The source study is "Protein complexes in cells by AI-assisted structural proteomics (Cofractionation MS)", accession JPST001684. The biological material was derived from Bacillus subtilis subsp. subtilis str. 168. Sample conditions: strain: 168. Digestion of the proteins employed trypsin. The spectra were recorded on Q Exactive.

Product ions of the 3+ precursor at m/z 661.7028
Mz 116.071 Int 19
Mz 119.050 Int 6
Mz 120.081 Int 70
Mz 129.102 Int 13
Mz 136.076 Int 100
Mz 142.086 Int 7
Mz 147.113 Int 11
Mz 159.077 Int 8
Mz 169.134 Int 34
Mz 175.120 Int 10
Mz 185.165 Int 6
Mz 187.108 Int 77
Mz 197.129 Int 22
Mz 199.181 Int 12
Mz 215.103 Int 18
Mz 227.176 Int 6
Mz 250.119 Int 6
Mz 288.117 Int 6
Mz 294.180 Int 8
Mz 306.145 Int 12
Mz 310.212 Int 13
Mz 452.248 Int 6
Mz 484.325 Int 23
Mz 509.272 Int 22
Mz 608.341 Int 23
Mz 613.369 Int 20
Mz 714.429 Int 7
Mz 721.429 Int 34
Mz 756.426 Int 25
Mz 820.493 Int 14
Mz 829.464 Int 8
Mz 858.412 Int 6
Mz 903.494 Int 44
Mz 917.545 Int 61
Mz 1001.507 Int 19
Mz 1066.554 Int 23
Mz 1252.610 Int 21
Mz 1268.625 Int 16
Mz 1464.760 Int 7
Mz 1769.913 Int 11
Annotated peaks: 120.081 imm. F; 129.102 y1-H2O; 136.076 imm. Y; 147.113 y1; 159.077 GT internal; 169.134 PV-CO internal; 197.129 PV internal; 294.180 y2; 306.145 SAF internal; 310.212 PVL internal; 452.248 y4; 509.272 y5; 608.341 y6; 613.369 b6; 721.429 y7; 756.426 b7; 820.493 y8; 903.494 b8; 917.545 y9; 1066.554 b9
Candidates: {"KGTLNVE(+14.02)FYPVLVGSAFK": "90%"}
Chemical formula: C95H147N21O25
Intensity explained: 66%
Protein match: Elongation factor G (fusA, P80868)
Location: 246-263
Measured neutral mass: 1982.087 Da
Residues the ladder does not order: K1-V6, S15-A16